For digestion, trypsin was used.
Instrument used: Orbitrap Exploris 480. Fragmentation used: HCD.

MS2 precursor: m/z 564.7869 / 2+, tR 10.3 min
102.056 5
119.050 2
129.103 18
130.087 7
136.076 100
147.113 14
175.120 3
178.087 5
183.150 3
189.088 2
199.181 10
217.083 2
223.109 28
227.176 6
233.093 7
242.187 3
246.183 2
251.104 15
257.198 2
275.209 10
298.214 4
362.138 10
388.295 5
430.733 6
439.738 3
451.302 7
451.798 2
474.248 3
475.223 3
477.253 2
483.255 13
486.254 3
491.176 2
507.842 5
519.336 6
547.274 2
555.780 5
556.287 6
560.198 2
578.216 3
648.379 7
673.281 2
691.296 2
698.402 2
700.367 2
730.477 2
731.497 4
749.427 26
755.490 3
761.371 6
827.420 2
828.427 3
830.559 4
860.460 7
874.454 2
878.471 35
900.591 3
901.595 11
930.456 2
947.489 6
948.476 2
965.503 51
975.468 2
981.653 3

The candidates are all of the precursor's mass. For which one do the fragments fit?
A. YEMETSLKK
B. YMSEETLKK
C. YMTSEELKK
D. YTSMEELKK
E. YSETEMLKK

It is E, YSETEMLKK. Matched b and y ions by option: 5 for A, 5 for B, 5 for C, 5 for D and 11 for E.

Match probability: 99%
Identified fragments: 147.113 = y1 | 275.209 = y2 | 388.295 = y3 | 519.336 = y4 | 648.379 = y5 | 749.427 = y6 | 878.471 = y7 | 439.738 = y7²⁺ | 965.503 = y8 | 483.255 = y8²⁺ | 251.104 = b2 | 129.103 = y1-H2O | 130.087 = y1-NH3 | 257.198 = y2-H2O | 860.460 = y7-H2O | 430.733 = y7-H2O²⁺ | 947.489 = y8-H2O | 948.476 = y8-NH3 | 474.248 = y8-H2O²⁺ | 233.093 = b2-H2O | 362.138 = b3-H2O | 223.109 = a2 | 555.780 = prec-H2O²⁺ | 189.088 = internal SE-CO | 217.083 = internal SE | 242.187 = internal LK | 475.223 = internal TEML | 102.056 = imm E | 136.076 = imm Y | 556.287 = prec-H2O²⁺ M+1